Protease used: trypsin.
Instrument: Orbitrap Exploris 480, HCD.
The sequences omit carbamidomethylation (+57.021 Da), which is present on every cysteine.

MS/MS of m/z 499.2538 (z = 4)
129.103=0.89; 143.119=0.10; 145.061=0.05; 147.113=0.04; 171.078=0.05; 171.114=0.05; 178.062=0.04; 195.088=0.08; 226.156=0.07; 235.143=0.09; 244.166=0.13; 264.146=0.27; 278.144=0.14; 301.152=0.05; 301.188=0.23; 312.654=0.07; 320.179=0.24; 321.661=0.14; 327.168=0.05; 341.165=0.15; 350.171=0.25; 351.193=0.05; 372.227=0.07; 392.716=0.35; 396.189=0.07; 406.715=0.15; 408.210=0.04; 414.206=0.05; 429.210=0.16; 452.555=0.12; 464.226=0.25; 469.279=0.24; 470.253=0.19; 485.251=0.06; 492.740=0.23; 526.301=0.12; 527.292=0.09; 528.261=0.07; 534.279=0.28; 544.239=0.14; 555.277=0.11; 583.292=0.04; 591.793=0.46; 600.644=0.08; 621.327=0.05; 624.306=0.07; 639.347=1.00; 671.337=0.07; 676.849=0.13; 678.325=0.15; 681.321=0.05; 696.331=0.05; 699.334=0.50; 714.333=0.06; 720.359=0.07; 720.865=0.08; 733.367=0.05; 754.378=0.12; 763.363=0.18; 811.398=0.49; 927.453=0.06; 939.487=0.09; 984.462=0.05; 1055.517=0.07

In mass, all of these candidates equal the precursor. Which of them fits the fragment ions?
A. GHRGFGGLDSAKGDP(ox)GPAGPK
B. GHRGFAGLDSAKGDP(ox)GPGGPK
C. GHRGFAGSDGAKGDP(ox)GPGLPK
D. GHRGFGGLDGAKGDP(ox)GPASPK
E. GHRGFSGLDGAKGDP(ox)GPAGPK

E

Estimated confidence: 90%
What each peak is: 147.113 -> y1; 244.166 -> y2; 301.188 -> y3; 372.227 -> y4; 469.279 -> y5; 235.143 -> y5^2; 526.301 -> y6; 639.347 -> y7; 320.179 -> y7^2; 754.378 -> y8; 811.398 -> y9; 939.487 -> y10; 470.253 -> y10^2; 534.279 -> y12^2; 591.793 -> y13^2; 676.849 -> y15^2; 720.359 -> y16^2; 600.644 -> y19^3; 195.088 -> b2; 351.193 -> b3; 408.210 -> b4; 555.277 -> b5; 278.144 -> b5^2; 321.661 -> b6^2; 699.334 -> b7; 350.171 -> b7^2; 406.715 -> b8^2; 927.453 -> b9; 464.226 -> b9^2; 984.462 -> b10; 492.740 -> b10^2; 1055.517 -> b11; 528.261 -> b11^2; 414.206 -> b13^3; 678.325 -> b14^2; 452.555 -> b14^3; 763.363 -> b16^2; 129.103 -> y1-H2O; 226.156 -> y2-H2O; 624.306 -> b6-H2O; 312.654 -> b6-H2O^2; 681.321 -> b7-H2O; 341.165 -> b7-H2O^2; 583.292 -> b12-H2O^2; 671.337 -> a7; 143.119 -> internal GL-CO; 145.061 -> internal SG; 171.078 -> internal P(ox)G; 171.114 -> internal GL; 301.152 -> internal KGD; 396.189 -> internal P(ox)GPAG; 720.865 -> y16^2 M+1